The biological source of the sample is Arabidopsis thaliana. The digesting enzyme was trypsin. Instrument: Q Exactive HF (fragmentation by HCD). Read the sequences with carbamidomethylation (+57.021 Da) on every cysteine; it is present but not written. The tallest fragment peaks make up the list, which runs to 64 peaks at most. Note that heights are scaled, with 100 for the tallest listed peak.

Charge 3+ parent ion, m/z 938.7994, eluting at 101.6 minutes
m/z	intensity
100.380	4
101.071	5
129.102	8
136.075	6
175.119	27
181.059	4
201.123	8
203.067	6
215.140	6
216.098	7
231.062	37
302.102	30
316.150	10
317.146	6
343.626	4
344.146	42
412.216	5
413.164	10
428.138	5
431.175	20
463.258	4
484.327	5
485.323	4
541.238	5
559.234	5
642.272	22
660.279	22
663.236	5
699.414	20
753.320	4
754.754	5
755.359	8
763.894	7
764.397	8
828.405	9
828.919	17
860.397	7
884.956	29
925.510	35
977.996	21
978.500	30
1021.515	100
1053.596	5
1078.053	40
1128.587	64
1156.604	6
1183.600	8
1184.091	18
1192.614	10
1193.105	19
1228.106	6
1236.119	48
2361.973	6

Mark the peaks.
y1 175.12
y6 699.41
y8 925.51
y8(2+) 463.26
y9 1053.60
y13(2+) 763.89
y14(2+) 828.41
y15(2+) 884.96
y16(2+) 978.00
y17(2+) 1021.52
y18(2+) 1078.05
y19(2+) 1128.59
y20(2+) 1192.61
y21(2+) 1236.12
b2 231.06
b3 344.15
b4 431.18
b5 559.23
b6 660.28
b8 860.40
y20-18(2+) 1183.60
y20-17(2+) 1184.09
b4-18 413.16
b6-18 642.27
b7-18 755.36
a2 203.07
a3 316.15
int. LS 201.12
int. TI 215.14
int. SQ 216.10
int. SQT 317.15
imm(Q) 101.07
y13(2+) M+1 764.40
y16(2+) M+1 978.50
y20(2+) M+1 1193.11

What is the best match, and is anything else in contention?
DDLSQTISWLESQEEKPEPGEIKR (prob. 99%)

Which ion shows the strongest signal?
The identity of the m/z 1021.515 peak is y17(2+): the last 17 residues (SWLESQEEKPEPGEIKR), charge 2+.

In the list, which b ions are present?
b2, b3, b4, b5, b6 and b8.

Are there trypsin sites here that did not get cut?
1, located after K23.